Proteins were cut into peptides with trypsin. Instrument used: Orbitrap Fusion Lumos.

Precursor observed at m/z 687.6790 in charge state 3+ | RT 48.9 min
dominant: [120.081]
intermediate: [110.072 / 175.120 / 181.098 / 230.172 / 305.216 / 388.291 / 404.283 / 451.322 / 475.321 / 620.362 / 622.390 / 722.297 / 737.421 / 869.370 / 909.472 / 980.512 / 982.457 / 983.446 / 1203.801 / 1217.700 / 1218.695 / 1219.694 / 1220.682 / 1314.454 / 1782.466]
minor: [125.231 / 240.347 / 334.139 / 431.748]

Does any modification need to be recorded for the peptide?
Yes. Present: a TMTpro tag on the N-terminus.

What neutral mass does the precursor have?
That works out to 2060.015 Da: (m/z − 1.00728) × 3.

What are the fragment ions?
F immonium = 120.08, y1 = 175.12, tag ion = 305.22, internal AFD = 334.14, b1 = 404.28, b2 = 475.32, b3 = 622.39, y6 = 722.30, b4 = 737.42, y7 = 869.37, b6 = 909.47, b7 = 980.51, y8 = 982.46

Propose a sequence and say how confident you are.
* [TMTpro]-VAFDGDAVLFSDESER, very strong, 99%

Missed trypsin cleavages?
No site was missed.

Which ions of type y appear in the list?
y1, y6, y7 and y8.

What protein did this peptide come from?
Cytosolic 5'-nucleotidase 1A (Nt5c1a, A3KFX0), residues 205 to 220.